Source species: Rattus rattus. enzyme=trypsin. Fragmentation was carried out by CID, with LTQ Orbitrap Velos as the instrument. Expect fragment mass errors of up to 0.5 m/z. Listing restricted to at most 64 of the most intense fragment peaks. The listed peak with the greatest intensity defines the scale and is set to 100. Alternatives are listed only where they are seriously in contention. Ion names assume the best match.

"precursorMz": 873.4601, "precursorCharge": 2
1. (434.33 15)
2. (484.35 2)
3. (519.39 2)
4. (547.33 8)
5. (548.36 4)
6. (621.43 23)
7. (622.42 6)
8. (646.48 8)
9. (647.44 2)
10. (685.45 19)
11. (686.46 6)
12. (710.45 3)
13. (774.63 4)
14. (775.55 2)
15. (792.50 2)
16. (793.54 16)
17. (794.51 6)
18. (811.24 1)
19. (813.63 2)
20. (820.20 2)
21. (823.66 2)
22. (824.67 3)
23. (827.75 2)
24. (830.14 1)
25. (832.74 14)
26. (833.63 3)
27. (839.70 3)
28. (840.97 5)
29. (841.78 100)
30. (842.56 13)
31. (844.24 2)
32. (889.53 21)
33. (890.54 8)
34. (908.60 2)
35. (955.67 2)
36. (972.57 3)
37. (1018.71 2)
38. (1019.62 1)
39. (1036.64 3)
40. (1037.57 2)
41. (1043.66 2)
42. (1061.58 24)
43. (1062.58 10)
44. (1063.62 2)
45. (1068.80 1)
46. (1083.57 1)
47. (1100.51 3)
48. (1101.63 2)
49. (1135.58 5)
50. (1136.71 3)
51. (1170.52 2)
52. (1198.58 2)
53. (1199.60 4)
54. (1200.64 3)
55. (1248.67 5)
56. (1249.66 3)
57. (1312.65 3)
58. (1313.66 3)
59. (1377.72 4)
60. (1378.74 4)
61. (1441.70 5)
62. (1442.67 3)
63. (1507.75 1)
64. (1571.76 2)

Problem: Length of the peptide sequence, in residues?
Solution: It has 12 residues.

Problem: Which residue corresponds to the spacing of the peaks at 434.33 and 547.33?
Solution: That is a gap of 113.00, so it matches leucine or isoleucine (L/I) (residue mass 113.08).

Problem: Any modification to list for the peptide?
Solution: Yes, an iTRAQ 8-plex tag on the N-terminus and oxidation on M9.

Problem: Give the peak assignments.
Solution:
y4	548.36
y5 +H	685.45
y8 +DGD	972.57
y9 +Q	1100.51
y10 +V	1199.60
y11 +I	1312.65
b1 +[+304.2054]-E	434.33
b2 +I	547.33
b3 +V	646.48
b4 +Q	774.63
b5 +D	889.53
b7 +GD	1061.58
b10-17	1441.70
a2	519.39
b3 isotope	647.44
y5 isotope	686.46
b4 isotope	775.55
b5 isotope	890.54
b7 isotope	1062.58
y9 isotope	1101.63
y10 isotope	1200.64
y11 isotope	1313.66
b10-17 isotope	1442.67

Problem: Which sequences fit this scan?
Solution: [+304.2054]-EIVQDGDHM[+15.9949]IIR
Certainty: confident

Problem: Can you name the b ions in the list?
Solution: b1, b2, b3, b4, b5 and b7.

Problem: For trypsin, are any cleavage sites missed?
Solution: No, none.

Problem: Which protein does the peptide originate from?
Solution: Retinol-binding protein 1 (Rbp1, P02696, Rattus norvegicus), residues 42 to 53.